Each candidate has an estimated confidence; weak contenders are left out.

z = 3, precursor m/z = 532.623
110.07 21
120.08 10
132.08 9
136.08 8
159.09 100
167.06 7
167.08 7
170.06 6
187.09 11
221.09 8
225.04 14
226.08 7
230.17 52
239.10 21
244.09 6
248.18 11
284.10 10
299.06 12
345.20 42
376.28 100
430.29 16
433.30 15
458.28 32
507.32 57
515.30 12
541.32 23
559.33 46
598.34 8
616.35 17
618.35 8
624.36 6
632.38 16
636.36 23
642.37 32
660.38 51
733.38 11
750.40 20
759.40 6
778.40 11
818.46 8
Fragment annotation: [(376.28, "y_1 +K(tmt)"), (507.32, "y_2 +M"), (636.36, "y_3 +E"), (750.40, "y_4 +N"), (345.20, "b_1 +(tmt)-N(deam)"), (458.28, "b_2 +I"), (559.33, "b_3 +T"), (660.38, "b_4 +T"), (618.35, "y_3-H2O"), (733.38, "y_4-NH3"), (541.32, "b_3-H2O"), (642.37, "b_4-H2O"), (430.29, "a_2"), (632.38, "a_4"), (226.08, "internal NE-H2O"), (244.09, "internal NE"), (159.09, "imm. W"), (230.17, "tag ion")]
Proposed sequence: (tmt)-N(deam)ITTWNEMK(tmt) (99%)
Modified residues: a TMT 6/10/11-plex tag on the N-terminus, deamidation on N1 and a TMT 6/10/11-plex tag on K9
Intensity explained: 73%
Species: Mus musculus
Neutral mass: 1594.847 Da

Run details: Sampled organism(s): Mus musculus. Conditions of this sample: strain: C57BL/6J; material: pancreatic islets.